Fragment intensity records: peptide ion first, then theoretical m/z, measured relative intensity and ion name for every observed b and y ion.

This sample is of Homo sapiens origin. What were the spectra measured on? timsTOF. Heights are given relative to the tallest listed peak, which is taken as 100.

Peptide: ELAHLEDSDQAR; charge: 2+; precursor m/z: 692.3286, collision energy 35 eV
374.215, 42 y3
451.230, 75 b4
489.242, 24 y4
576.274, 36 y5
691.301, 100 y6
693.357, 89 b6
820.343, 77 y7
933.427, 47 y8
1070.486, 47 y9
1141.523, 30 y10

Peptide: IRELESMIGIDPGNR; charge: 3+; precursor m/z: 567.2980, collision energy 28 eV
270.192, 29 b2
279.635, 29 y5^2
346.183, 39 y3
364.701, 43 b6^2
399.235, 25 b3
421.230, 31 y8^2
430.221, 44 b7^2
443.236, 46 y4
486.750, 50 y9^2
486.763, 44 b8^2
512.319, 17 b4
515.273, 36 b9^2
558.263, 56 y5
629.329, 49 b11^2
641.362, 9 b5
671.347, 21 y6
728.369, 100 y7
728.394, 34 b6
841.453, 20 y8
859.434, 40 b7
972.493, 21 y9
972.518, 15 b8
1029.540, 32 b9
1142.624, 9 b10
1257.651, 25 b11

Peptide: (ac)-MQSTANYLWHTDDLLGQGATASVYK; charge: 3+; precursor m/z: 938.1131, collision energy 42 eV
302.117, 34 b2
310.176, 23 y2
490.197, 18 b4
496.277, 38 y4
561.234, 29 b5
567.314, 26 y5
604.338, 45 y12^2
675.277, 87 b6
688.309, 73 b11^2
739.398, 20 y7
796.420, 100 y8
803.336, 71 b13^2
838.340, 19 b7
838.418, 43 y16^2
924.479, 56 y9
931.458, 42 y17^2
981.500, 29 y10
988.000, 45 y18^2
1037.470, 51 b18^2
1126.553, 37 y20^2
1162.071, 52 y21^2
1212.595, 42 y22^2
1256.111, 56 y23^2
1320.141, 30 y24^2
1322.695, 28 y13
1605.664, 17 b13

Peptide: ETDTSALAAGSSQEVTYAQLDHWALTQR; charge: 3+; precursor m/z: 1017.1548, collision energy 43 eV
447.172, 42 b4
517.309, 26 y4
534.204, 44 b5
588.346, 26 y5
605.241, 100 b6
634.331, 39 y10^2
718.325, 86 b7
774.426, 31 y6
789.362, 35 b8
860.400, 42 b9
911.485, 12 y7
915.960, 15 y15^2
917.421, 14 b10
979.990, 14 y16^2
1004.453, 55 b11
1023.506, 25 y17^2
1026.512, 13 y8
1067.022, 27 y18^2
1095.532, 20 y19^2
1131.051, 42 y20^2
1139.596, 15 y9
1166.569, 77 y21^2
1223.111, 25 y22^2
1258.630, 29 y23^2
1267.654, 25 y10
1410.183, 20 y26^2

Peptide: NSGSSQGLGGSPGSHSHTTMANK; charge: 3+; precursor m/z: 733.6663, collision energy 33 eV
202.082, 17 b2
259.104, 38 b3
261.156, 37 y2
332.193, 17 y3
346.136, 33 b4
433.168, 13 b5
463.233, 15 y4
513.743, 37 y9^2
557.259, 26 y10^2
561.226, 37 b6
564.281, 16 y5
618.248, 31 b7
634.296, 58 y12^2
655.790, 30 b15^2
665.329, 16 y6
677.812, 25 y13^2
699.306, 32 b16^2
706.323, 25 y14^2
731.332, 38 b8
734.833, 100 y15^2
788.353, 16 b9
791.376, 61 y16^2
802.388, 29 y7
818.359, 17 b18^2
819.886, 51 y17^2
883.916, 57 y18^2
889.420, 21 y8
927.432, 56 y19^2
932.407, 13 b11
970.948, 41 y20^2
999.458, 23 y21^2
1026.943, 20 b22^2
1086.481, 20 b13
1113.511, 32 y10
1267.585, 11 y12
1468.660, 11 y15

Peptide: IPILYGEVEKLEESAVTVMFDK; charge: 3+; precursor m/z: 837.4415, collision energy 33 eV
324.228, 88 b3
409.208, 100 y3
455.739, 30 y8^2
540.249, 71 y4
563.776, 70 y10^2
600.376, 60 b5
692.890, 59 b12^2
740.365, 48 y6
757.411, 86 b13^2
836.446, 70 b15^2
839.433, 90 y7
936.504, 59 b17^2
955.974, 59 y17^2
997.502, 77 y9
1014.551, 77 b9
1037.506, 64 y18^2
1051.558, 78 b19^2
1094.048, 48 y19^2
1126.545, 55 y10
1150.590, 50 y20^2
1182.606, 41 b21^2
1255.588, 62 y11

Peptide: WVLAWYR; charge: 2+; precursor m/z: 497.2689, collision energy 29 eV
286.155, 21 b2
338.182, 22 y2
399.239, 25 b3
470.276, 29 b4
524.262, 27 y3
595.299, 100 y4
708.383, 90 y5
807.451, 43 y6

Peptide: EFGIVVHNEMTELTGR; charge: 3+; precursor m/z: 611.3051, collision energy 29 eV
446.272, 54 y4
594.277, 100 y10^2
643.812, 59 y11^2
676.362, 71 y6
693.346, 63 y12^2
693.822, 57 b12^2
749.888, 78 y13^2
778.398, 81 y14^2
807.403, 24 y7
1050.488, 37 y9
1156.546, 36 b10